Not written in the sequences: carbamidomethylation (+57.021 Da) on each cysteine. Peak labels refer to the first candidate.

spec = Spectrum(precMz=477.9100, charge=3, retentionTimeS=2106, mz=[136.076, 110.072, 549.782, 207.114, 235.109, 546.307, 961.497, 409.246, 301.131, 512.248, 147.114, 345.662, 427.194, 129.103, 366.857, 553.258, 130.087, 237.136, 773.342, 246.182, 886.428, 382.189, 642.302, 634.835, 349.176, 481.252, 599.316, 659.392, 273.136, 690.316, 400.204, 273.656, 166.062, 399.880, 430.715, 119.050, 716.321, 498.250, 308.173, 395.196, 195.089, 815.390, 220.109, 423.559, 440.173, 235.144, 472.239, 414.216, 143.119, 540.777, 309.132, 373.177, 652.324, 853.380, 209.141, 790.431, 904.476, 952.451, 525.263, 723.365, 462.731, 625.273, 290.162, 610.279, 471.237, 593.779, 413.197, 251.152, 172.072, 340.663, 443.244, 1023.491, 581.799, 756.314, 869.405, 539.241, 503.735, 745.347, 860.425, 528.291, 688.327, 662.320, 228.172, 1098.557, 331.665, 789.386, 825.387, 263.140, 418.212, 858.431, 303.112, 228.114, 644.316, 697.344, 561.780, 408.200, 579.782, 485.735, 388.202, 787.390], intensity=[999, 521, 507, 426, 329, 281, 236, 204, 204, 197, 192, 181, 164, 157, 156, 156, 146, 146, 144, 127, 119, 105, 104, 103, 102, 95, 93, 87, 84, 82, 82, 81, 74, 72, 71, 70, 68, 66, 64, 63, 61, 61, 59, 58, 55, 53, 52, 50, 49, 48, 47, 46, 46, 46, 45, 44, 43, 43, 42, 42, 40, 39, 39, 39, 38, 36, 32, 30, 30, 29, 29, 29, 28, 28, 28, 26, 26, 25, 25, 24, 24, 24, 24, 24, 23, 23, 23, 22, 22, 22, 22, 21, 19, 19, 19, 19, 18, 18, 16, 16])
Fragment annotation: 147.11 = y1 +K, 246.18 = y2 +V, 409.25 = y3 +Y, 546.31 = y4 +H, 273.66 = y4²⁺, 659.39 = y5 +L, 790.43 = y6 +M, 904.48 = y7 +N, 961.50 = y8 +G, 481.25 = y8²⁺, 1098.56 = y9 +H, 549.78 = y9²⁺, 366.86 = y9³⁺, 599.32 = y10²⁺ +V, 399.88 = y10³⁺, 634.84 = y11²⁺ +A, 423.56 = y11³⁺, 235.11 = b2 +YA, 471.24 = b4 +VH, 642.30 = b6 +GN, 773.34 = b7 +M, 886.43 = b8 +L, 1023.49 = b9 +H, 512.25 = b9²⁺, 593.78 = b10²⁺ +Y, 129.10 = y1-H2O, 130.09 = y1-NH3, 228.17 = y2-H2O, 528.29 = y4-H2O, 625.27 = b6-NH3, 756.31 = b7-NH3, 869.41 = b8-NH3, 503.74 = b9-NH3²⁺, 207.11 = a2, 443.24 = a4, 745.35 = a7, 858.43 = a8, 472.24 = parent-NH3³⁺, 172.07 = internal GN, 195.09 = internal HG, 209.14 = internal VH-CO, 235.14 = internal YV-CO, 237.14 = internal VH, 251.15 = internal LH, 263.14 = internal YV, 273.14 = internal HY-CO, 301.13 = internal HY, 303.11 = internal GNM, 308.17 = internal AVH, 309.13 = internal HGN, 408.20 = internal VHGN, 414.22 = internal LHY, 440.17 = internal HGNM, 110.07 = Imm-H, 136.08 = Imm-Y
Match: YAVHGNMLHYVK
Certainty: very likely, 90%
Competing matches: nothing close
Mods: none
Mass error: -3.3 ppm
Intensity explained: 75%
Bonds covered: 11 of 11
Precursor neutral mass: 1430.708 Da
Residues the ladder does not order: none

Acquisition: Sample source (organism): Homo sapiens. Fragmented by HCD.